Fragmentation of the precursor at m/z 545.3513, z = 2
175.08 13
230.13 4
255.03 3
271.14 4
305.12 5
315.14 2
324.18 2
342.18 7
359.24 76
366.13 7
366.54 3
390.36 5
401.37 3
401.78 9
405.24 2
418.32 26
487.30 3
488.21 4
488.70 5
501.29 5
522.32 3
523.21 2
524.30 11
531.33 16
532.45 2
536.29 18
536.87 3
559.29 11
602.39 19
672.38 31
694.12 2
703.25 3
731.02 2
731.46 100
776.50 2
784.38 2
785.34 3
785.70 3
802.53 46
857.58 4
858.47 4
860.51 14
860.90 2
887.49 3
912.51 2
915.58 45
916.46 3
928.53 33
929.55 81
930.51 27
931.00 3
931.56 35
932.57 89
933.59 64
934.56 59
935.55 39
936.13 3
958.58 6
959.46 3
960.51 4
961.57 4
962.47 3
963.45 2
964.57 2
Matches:
- [TMTpro]-LIAEALR: 0.50
- [TMTpro]-LLAEALR: 0.50
I/L variants: identical fragment masses.
Precursor neutral mass: 1088.688 Da
Fragment annotation, assuming the first:
| m/z | ion |
|---|---|
| 175.08 | y(1) |
| 342.18 | y(3)-NH3 |
| 359.24 | y(3) |
| 390.36 | a(1) |
| 418.32 | b(1) |
| 488.21 | y(4) |
| 531.33 | b(2) |
| 532.45 | b(2) 13C |
| 536.29 | p-H2O++ |
| 559.29 | y(5) |
| 602.39 | b(3) |
| 672.38 | y(6) |
| 731.46 | b(4) |
| 802.53 | b(5) |
| 915.58 | b(6) |
| 916.46 | b(6) 13C |

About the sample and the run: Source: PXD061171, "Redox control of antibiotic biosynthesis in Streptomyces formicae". The sample was taken from Streptomyces formicae. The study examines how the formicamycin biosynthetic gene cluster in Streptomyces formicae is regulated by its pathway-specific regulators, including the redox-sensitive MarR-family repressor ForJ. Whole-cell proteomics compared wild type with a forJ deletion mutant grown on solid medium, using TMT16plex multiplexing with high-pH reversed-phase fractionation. Recorded for this sample: material: whole-cell biomass; medium: SFM agar; time: 5 days growth. The digest was prepared with trypsin. Acquired on Orbitrap Eclipse with CID. Fragments were measured at unit resolution, so match them within 0.5 m/z.